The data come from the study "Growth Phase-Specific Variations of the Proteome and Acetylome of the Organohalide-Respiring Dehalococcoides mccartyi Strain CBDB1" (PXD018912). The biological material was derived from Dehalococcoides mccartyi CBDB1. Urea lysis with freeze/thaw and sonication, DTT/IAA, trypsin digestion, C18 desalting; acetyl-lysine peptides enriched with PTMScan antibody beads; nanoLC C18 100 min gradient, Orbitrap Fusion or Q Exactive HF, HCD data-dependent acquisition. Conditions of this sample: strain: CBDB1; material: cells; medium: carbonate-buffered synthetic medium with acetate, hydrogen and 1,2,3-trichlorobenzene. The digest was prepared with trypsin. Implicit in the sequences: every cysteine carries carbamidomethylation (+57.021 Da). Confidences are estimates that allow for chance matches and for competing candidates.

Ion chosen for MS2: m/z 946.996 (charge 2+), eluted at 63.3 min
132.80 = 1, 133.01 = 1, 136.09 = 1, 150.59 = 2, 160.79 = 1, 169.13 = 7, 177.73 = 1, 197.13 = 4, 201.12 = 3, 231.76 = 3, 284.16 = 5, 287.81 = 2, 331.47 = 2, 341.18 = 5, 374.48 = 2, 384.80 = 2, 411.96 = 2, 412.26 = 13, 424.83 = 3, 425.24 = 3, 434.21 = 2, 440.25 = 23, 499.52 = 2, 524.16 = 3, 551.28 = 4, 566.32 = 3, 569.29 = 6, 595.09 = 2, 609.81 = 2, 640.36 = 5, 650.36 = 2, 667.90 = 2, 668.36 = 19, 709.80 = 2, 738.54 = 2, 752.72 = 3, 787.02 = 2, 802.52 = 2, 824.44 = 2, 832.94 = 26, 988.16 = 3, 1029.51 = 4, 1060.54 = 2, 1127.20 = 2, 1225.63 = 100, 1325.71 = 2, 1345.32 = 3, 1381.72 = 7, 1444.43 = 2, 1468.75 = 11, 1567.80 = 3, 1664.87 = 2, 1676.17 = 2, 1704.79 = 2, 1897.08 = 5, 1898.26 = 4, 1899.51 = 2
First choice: VEPVSGVPVYSDTTTTLK
Probability correct: 0.90
Runners-up: nothing close
Formula: C84H137N19O30
Monoisotopic mass: 1891.9779 Da
Intensity explained: 71%
Backbone bonds with an ion: 7 of 17
Protein match: DUF3068 domain-containing protein (cbdbA1635, A0A916KNK0)
Protein's organism: Dehalococcoides mccartyi
Neutral mass: 1891.977 Da
Residues the ladder does not order: V1-E2, P8-V9, Y10-K18
Peak assignments: y11 1225.63 | y16²⁺ 832.94 | internal-PVSGV 440.25 | b7 668.36 | y14 1468.75 | internal-PV-CO 169.13 | y13 1381.72 | b6 569.29 | internal-PVSG 341.18 | a7 640.36 | internal-PVS 284.16 | internal-PV 197.13 | y9 1029.51 | b6-H2O 551.28 | b4 425.24 | a2 201.12 | y15 1567.80 | b7-H2O 650.36 | y16 1664.87